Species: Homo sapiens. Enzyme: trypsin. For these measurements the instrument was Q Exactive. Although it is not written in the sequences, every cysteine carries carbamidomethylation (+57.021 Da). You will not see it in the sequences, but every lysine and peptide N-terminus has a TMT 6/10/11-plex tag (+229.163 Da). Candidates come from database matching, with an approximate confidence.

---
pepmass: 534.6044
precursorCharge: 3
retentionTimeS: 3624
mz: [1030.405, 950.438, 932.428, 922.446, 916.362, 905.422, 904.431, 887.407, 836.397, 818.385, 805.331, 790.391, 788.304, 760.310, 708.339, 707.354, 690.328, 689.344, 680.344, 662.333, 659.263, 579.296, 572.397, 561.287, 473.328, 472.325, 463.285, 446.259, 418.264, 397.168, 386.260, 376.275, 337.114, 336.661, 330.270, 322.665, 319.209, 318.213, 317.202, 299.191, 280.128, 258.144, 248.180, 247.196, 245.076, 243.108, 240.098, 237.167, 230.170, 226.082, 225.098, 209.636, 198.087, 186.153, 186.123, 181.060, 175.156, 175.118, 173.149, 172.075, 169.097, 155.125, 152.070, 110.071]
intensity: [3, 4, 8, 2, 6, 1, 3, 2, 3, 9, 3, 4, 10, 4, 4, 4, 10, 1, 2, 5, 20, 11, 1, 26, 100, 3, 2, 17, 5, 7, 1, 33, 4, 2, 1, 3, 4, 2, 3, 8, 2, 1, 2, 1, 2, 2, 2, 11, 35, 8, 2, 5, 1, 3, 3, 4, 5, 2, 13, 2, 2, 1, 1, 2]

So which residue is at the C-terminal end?
Lysine (K)

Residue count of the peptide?
9 amino acid residues.

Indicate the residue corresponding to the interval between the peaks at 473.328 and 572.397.
The match is valine (V): gap 99.069, residue mass 99.068.

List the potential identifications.
  S[Phospho]FDEQNVPK - very strong

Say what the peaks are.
{"230.17": "cleaved tag", "237.17": "y2(2+)", "243.11": "internal QN", "245.08": "internal DE", "376.28": "y1", "397.17": "b1", "446.26": "b2-H3PO4", "473.33": "y2", "561.29": "b3-H3PO4", "572.40": "y3", "659.26": "b3", "690.33": "b4-H3PO4", "760.31": "a4", "788.30": "b4", "818.39": "b5-H3PO4", "916.36": "b5", "932.43": "b6-H3PO4", "1030.41": "b6"}

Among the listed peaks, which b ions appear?
b1, b3, b4, b5 and b6.